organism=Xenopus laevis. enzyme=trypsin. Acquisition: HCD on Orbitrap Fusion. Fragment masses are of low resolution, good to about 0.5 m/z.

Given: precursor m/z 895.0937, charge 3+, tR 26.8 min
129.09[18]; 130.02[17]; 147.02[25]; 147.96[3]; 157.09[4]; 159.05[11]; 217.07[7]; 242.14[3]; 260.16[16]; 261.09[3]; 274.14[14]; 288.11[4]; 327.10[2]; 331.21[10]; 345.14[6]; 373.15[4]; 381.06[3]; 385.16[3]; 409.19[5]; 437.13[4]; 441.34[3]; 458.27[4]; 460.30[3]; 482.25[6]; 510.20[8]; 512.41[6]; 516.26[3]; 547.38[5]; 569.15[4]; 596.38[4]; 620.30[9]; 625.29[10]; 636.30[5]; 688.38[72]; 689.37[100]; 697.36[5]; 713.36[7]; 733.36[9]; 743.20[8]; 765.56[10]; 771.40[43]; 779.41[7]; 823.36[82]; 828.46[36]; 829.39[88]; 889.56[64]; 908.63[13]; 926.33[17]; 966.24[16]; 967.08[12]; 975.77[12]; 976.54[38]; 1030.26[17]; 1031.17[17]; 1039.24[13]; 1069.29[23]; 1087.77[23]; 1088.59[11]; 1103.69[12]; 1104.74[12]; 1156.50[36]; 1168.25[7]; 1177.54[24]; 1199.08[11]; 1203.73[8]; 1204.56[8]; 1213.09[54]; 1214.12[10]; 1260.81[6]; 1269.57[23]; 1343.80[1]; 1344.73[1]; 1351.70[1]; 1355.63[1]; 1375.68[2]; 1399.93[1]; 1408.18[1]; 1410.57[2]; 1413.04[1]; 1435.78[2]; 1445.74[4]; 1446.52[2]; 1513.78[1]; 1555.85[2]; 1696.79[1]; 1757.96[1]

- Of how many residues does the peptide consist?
  It has 25 residues.

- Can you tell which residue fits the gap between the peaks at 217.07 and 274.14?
  Peak-to-peak difference 57.07; matches glycine (G), residue mass 57.02.

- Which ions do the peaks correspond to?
  129.09 = y1-H2O, 147.02 = y1, 159.05 = imm W, 217.07 = b2, 242.14 = y2-H2O, 260.16 = y2, 274.14 = b3, 331.21 = y3, 345.14 = a4, 373.15 = b4, 460.30 = y4, 482.25 = a5, 510.20 = b5, 547.38 = y5, 620.30 = b11++, 625.29 = b6, 688.38 = b13-H2O++, 697.36 = b13++, 733.36 = y6, 771.40 = y21+++, 823.36 = y23+++, 908.63 = y17++, 926.33 = b18++, 966.24 = y18++, 975.77 = b19++, 1030.26 = y19++, 1069.29 = b20++, 1087.77 = y20++, 1103.69 = b21-H2O++, 1156.50 = y21++, 1203.73 = b23-H2O++, 1269.57 = b24++, 1375.68 = b13-H2O

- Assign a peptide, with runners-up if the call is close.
  * TDGVHDKDNTRPGGNSAEVWSEAIK (prob. 99%)